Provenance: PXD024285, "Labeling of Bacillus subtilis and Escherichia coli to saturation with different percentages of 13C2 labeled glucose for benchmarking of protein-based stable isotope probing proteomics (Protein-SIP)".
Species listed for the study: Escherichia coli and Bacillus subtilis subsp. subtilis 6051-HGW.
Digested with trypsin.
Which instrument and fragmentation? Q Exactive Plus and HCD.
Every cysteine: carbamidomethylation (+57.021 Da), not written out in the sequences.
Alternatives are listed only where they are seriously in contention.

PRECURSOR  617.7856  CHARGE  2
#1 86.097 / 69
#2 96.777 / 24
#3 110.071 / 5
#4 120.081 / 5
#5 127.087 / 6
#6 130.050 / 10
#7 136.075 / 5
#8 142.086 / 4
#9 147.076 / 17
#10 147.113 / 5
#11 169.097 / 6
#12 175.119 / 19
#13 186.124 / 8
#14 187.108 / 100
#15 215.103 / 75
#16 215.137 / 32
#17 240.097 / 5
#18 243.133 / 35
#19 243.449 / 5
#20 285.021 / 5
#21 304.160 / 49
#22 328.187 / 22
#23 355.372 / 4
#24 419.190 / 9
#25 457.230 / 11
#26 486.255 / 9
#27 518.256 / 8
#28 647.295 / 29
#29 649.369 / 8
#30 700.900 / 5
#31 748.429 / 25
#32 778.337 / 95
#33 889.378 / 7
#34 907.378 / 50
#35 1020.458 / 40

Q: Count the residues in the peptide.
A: Its length is 10 residues.

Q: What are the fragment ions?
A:
175.119  y1 +R
304.160  y2 +E
419.190  y3 +D
518.256  y4 +V
647.295  y5 +E
778.337  y6 +M
907.378  y7 +E
1020.458  y8 +L
215.103  b2 +DV
328.187  b3 +L
457.230  b4 +E
889.378  y7-H2O
187.108  a2
215.137  internal-LE-CO
243.133  internal-LE
86.097  imm L/I

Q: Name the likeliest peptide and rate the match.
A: DVLEMEVDER (prob. 0.99)

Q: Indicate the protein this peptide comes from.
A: Vegetative protein 296 (sufC, P80866, Bacillus subtilis), residues 70 to 79.

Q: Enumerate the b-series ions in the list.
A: b2, b3 and b4.

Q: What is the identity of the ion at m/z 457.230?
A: Ion b4 is the peak at m/z 457.230: the first 4 residues (DVLE), charge 1+.